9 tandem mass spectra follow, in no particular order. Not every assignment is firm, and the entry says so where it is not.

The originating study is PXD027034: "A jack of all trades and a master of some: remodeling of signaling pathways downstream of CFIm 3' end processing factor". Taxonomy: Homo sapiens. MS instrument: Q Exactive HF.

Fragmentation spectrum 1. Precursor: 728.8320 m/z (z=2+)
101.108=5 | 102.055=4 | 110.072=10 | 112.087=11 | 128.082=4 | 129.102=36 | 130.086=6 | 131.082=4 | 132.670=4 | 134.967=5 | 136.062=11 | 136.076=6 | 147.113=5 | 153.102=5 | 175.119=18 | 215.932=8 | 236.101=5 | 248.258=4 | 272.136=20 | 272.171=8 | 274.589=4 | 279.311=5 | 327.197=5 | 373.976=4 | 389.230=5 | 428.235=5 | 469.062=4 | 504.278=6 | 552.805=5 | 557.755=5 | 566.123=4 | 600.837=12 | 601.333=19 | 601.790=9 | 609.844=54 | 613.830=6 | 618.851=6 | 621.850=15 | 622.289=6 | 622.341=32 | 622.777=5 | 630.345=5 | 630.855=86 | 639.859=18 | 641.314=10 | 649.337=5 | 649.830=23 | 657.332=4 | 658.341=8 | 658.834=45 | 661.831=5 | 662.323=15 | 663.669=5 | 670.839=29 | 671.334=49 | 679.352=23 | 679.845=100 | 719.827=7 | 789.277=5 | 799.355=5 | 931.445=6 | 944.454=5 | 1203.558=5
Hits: not identified

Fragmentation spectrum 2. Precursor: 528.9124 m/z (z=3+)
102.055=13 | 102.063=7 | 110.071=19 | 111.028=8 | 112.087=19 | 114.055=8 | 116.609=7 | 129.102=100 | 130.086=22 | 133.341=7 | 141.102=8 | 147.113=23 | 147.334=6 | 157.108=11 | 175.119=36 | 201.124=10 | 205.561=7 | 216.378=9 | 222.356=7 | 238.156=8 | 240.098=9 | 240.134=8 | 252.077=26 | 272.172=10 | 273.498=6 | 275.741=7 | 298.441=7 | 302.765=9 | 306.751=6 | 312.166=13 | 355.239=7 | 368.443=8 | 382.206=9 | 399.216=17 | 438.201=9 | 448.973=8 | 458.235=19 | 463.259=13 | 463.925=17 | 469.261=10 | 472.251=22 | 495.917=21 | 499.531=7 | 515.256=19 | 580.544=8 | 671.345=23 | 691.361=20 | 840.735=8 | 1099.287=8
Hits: no confident match

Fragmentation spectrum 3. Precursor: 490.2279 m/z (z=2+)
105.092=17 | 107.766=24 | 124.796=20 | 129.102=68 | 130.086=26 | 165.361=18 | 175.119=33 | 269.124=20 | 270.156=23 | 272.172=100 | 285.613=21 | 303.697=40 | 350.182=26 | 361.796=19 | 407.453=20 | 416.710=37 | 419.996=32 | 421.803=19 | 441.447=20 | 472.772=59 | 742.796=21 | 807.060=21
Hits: no confident match

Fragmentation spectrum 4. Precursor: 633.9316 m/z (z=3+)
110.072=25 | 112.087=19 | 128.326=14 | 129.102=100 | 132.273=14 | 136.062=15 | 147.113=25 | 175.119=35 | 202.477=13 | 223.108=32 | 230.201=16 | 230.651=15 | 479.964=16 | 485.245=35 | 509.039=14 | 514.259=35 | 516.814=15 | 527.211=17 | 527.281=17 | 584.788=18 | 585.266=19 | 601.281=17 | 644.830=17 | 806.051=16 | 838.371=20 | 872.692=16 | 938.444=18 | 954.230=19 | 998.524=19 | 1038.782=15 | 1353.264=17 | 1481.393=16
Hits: no confident match

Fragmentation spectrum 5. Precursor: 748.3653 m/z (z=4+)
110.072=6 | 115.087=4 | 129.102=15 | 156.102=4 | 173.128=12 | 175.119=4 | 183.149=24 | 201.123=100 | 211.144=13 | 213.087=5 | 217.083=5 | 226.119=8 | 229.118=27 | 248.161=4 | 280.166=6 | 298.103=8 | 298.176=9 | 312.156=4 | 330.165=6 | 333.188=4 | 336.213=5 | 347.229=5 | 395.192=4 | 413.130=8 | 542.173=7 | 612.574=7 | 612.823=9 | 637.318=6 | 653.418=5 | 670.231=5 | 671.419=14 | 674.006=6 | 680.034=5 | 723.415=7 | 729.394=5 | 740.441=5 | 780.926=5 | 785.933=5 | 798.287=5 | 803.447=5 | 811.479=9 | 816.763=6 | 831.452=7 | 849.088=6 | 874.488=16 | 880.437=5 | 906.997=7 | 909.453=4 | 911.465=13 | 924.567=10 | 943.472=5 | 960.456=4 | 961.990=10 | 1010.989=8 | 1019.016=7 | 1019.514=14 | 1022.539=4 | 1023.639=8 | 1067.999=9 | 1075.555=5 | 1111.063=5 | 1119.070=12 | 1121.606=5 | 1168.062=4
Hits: unidentified

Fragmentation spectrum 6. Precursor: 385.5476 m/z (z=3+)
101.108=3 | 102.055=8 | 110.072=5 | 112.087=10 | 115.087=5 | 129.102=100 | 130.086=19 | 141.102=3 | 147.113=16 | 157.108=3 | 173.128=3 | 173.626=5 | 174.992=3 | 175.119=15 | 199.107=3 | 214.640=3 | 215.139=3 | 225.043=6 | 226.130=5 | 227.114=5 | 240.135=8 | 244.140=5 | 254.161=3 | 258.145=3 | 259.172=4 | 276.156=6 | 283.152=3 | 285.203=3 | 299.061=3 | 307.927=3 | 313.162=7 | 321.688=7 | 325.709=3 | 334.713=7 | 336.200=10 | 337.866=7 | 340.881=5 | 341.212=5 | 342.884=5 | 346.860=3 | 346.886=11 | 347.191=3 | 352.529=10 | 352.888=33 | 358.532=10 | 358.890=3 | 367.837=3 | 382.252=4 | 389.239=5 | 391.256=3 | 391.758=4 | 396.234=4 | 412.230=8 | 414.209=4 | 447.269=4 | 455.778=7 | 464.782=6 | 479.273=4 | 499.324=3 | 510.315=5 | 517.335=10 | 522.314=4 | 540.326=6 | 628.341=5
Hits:
- RSS(+79.97)VKKIEK | likely
- RS(+79.97)SVKKIEK | unlikely
The peaks do not settle the modification site.
Labelled peaks (best match): 129.102 (y1-18), 352.888 (precursor-98(3+)), 130.086 (y1-17), 147.113 (y1), 112.087 (Imm-R-17), 517.335 (y4), 412.230 (b4-98), 102.055 (Imm-E), 334.713 (b6-98(2+)), 455.778 (b8-98(2+)), 313.162 (b3-98), 540.326 (b5-98), 276.156 (y2), 226.130 (b2-18), 389.239 (y3), 244.140 (b2), 227.114 (b2-17), 259.172 (y4(2+)), 391.256 (b7-98(2+)), 258.145 (y2-18), 499.324 (y4-18), 101.108 (Imm-K)

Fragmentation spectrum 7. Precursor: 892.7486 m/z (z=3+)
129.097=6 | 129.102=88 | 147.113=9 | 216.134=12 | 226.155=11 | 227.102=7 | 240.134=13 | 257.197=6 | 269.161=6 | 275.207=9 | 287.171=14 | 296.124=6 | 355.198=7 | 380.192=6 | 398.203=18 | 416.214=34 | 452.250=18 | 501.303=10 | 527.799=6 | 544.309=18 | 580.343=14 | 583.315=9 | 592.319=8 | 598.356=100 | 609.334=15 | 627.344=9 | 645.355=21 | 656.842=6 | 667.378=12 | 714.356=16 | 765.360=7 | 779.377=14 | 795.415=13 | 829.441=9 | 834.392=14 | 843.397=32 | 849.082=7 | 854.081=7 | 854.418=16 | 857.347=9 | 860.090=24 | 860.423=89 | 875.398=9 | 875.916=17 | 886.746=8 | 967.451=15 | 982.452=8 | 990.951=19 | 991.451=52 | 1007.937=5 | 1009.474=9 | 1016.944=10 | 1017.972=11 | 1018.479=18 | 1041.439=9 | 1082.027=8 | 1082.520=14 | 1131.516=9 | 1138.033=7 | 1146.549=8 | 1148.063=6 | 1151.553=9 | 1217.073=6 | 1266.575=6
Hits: not identified

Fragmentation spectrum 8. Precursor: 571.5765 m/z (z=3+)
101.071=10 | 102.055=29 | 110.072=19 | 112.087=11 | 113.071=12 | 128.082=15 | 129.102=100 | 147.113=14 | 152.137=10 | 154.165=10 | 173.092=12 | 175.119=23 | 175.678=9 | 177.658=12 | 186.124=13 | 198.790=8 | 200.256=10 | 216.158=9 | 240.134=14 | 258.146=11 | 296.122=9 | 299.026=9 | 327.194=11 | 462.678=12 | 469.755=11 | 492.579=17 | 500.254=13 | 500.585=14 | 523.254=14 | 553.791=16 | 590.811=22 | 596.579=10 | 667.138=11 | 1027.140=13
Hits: none found

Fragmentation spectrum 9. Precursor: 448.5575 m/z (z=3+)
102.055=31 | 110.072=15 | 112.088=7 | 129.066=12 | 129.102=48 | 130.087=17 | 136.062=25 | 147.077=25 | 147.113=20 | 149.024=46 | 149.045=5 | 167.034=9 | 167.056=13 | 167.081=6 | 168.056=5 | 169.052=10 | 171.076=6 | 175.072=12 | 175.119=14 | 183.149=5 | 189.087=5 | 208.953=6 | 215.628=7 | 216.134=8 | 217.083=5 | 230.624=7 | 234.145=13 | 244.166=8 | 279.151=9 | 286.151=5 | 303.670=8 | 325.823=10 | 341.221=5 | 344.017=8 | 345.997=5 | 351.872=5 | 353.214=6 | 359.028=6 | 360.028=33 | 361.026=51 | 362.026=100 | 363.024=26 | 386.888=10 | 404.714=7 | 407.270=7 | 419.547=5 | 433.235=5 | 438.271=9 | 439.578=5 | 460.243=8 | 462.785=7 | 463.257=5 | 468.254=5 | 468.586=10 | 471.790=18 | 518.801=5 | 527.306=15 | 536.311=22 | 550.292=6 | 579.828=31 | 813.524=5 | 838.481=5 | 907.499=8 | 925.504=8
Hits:
- SSEEKRLS(+79.97)ISK | probable
- SSEEKRLSIS(+79.97)K | unlikely
The peaks do not settle the modification site.
Modified residues: phosphorylation on S8
From protein: Arf-GAP with coiled-coil, ANK repeat and PH domain-containing protein 2 (ACAP2, Q15057)
Protein positions: 533-543
Protein's organism: Homo sapiens
Labelled peaks (best match): 129.102 (y1-18), 579.828 (y10-98(2+)), 102.055 (Imm-E), 147.077 (a2), 536.311 (y9-98(2+)), 147.113 (y1), 471.790 (y8-98(2+)), 130.087 (y1-17), 234.145 (y2), 175.072 (b2), 216.134 (y2-18), 407.270 (y7-98(2+)), 112.088 (Imm-R-17), 550.292 (b10-98(2+)), 813.524 (y7-98), 419.547 (y10(3+))